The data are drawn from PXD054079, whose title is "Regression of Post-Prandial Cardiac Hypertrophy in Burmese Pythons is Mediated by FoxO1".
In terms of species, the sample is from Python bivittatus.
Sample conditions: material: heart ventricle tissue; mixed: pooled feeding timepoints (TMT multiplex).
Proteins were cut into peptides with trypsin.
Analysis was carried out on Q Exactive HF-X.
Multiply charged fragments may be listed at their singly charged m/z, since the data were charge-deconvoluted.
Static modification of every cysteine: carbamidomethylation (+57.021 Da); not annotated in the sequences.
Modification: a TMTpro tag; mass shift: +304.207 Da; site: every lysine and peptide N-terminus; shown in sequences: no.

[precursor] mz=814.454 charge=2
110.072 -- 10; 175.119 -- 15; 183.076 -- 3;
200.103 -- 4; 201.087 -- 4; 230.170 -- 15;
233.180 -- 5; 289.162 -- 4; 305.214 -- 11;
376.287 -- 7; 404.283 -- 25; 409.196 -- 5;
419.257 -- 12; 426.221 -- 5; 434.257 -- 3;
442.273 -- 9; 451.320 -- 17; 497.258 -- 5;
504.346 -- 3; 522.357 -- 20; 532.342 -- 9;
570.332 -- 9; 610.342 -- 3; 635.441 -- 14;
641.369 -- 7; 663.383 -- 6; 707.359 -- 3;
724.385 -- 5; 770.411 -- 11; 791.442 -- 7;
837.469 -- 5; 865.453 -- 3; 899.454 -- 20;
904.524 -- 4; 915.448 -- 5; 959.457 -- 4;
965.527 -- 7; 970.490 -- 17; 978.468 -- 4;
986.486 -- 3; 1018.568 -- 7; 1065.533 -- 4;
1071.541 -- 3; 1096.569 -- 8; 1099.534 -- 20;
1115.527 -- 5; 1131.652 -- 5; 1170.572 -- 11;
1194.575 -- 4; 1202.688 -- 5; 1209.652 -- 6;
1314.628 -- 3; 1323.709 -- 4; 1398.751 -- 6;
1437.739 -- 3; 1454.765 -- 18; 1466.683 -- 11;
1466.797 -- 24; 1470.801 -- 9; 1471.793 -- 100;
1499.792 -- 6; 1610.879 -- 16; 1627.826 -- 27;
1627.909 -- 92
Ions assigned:
* 175.119 = y1
* 289.162 = y2
* 426.221 = y3
* 497.258 = y4
* 610.342 = y5
* 724.385 = y6
* 837.469 = y7
* 965.527 = y8
* 1096.569 = y9
* 1209.652 = y10
* 419.257 = b1
* 532.342 = b2
* 663.383 = b3
* 791.442 = b4
* 904.524 = b5
* 1018.568 = b6
* 1131.652 = b7
* 1202.688 = b8
* 409.196 = y3-NH3
* 707.359 = y6-NH3
* 504.346 = a2
* 1627.909 = prec
* 110.072 = Imm-H
* 305.214 = cleaved tag
Best hit: NLMQLNLAHNR
Estimated probability: 99%
Formula: C63[13C]7H119N21[15N]2O19S | Explained intensity: 33% | Bonds covered: 10 of 10 | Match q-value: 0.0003 | Protein match: Prolargin isoform X1 (PRELP, A0A9F5ITW7) | Residues the ladder does not order: none